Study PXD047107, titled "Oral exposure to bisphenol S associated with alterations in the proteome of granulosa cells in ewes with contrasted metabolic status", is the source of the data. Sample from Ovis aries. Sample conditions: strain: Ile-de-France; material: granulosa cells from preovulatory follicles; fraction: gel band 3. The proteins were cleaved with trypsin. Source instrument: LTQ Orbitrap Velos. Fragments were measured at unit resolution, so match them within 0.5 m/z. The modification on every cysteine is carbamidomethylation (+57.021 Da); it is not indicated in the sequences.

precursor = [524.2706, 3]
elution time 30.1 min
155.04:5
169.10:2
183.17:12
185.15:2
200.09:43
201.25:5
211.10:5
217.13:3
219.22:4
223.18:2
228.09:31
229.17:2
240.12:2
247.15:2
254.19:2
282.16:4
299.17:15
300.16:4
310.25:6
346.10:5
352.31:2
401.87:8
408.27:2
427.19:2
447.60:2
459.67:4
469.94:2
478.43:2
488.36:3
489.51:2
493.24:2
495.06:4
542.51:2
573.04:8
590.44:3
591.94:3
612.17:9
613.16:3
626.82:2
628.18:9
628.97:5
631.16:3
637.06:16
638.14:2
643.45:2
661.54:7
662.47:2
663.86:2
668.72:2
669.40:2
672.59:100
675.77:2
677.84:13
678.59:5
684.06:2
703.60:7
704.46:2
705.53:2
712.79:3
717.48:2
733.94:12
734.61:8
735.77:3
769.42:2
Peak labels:
ion	m/z
a2	200.09
b2	228.09
b3	299.17
y2	310.25
y6++	401.87
b4	427.19
y9++	573.04
y10-H2O++ or y10-NH3++	628.18
y10++	637.06
y11++	672.59
b7	769.42
Candidates, best first:
1. NLAQLNDVHQQYK (99%)
Mods: none; Formula: C68H107N21O22; Monoisotopic mass: 1569.7900 Da; Mass error: +0.0 ppm; Backbone bonds with an ion: 5 of 12; From protein: Meiosis inhibitor protein 1 (JEQ12_015186, A0A836AKK8); Residues: 1315-1327; Species: Ovis aries; Neutral mass: 1569.790 Da; Order taken from the database: N1-L2, L5-D7, V8-Q11, Y12-K13